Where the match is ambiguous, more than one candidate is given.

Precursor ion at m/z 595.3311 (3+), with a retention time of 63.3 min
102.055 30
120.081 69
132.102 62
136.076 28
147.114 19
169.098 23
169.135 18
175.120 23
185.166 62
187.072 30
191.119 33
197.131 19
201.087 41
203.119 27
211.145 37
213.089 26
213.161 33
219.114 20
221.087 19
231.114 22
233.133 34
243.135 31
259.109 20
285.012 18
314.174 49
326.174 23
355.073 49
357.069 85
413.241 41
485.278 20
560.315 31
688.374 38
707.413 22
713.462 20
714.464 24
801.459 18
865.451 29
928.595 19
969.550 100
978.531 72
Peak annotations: 175.12 = y(1); 560.32 = y(5); 688.37 = y(6); 801.46 = y(7); 969.55 = y(9); 485.28 = y(9)++; 219.11 = b(2); 191.12 = a(2); 326.17 = internal PDI; 120.08 = immonium F
ID: AFATPDIVPALQSQVAR
ID confidence: 90%
Modifications: none
Formula: C80H130N22O24
Monoisotopic mass: 1782.9628 Da
Error: +4.8 ppm
Explained intensity: 27%
Bonds covered: 6 of 16
Source protein: Large ribosomal subunit protein uL1m (MRPL1, Q04599)
Position in protein: 171-187
Order not shown by the fragments: A1-F2, A3-V8, P9-A10, S13-A16

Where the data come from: Taxon: Saccharomyces cerevisiae. The sample: material: mitochondria; genotype: wild type; method: Orbitrap Exploris 480, DDA positive mode. Proteolytic enzyme: trypsin. The method of fragmentation was HCD.